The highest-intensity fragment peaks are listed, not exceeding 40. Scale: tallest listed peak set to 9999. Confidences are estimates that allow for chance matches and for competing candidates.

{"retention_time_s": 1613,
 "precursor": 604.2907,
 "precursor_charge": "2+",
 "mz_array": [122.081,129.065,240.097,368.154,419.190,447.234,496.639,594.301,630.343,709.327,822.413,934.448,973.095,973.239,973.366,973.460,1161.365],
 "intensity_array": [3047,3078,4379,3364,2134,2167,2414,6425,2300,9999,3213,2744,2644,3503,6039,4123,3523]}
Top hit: EQQLDFNWK
ID confidence: 99%
Modified residues: none | Calculated mass: 1206.5669 Da | Precursor mass error: -0.1 ppm | Intensity explained: 45% | Cleavages seen: 4 of 8 | Source protein: Raptor N-terminal CASPase-like domain-containing protein (SS50377_10362, V6LX33) | Location: 1725-1733 | Organism: Spironucleus salmonicida | Measured neutral mass: 1206.567 Da
Annotation: 709.327 = y5; 594.301 = y4; 240.097 = b2-H2O; 368.154 = b3-H2O; 822.413 = y6; 447.234 = y3

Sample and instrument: Biological source: Spironucleus salmonicida. Conditions of this sample: extract: native anti-HA co-immunoprecipitation eluate. The digest was prepared with trypsin. The instrument in this experiment was Orbitrap Fusion Lumos.